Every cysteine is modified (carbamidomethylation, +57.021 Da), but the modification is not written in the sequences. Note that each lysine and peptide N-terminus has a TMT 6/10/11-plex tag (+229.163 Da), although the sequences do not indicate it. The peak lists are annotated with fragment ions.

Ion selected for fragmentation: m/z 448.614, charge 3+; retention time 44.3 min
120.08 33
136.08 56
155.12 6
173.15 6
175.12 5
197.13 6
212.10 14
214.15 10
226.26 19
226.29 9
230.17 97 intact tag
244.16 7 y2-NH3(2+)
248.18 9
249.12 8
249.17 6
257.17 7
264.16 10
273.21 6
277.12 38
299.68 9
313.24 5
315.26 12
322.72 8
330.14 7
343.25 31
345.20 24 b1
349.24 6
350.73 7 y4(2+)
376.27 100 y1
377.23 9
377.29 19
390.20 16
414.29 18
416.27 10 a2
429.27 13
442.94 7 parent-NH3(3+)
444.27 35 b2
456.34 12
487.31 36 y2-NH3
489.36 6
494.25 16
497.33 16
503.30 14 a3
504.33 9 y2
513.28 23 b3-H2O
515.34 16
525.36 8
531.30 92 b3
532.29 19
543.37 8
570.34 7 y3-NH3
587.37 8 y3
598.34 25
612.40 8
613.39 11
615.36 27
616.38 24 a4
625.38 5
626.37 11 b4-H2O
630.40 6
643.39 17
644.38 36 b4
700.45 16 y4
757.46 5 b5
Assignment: DVSLLT(-h2o)QK, 0.90
PTMs: dehydration on T6
Elemental formula: C55[13C]8H108N12[15N]2O17
Calculated mass: 1342.8226 Da
Bond coverage: 7 of 7
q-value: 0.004
Organism: Homo sapiens
Residues whose order the peaks leave open: none

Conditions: Derived from Homo sapiens. Conditions of this sample: strain: SaOS-2; material: osteosarcoma cells; tmt mix: MST4 overexpression and empty vector control, three replicates each. enzyme=trypsin. Acquisition: HCD on Orbitrap Fusion.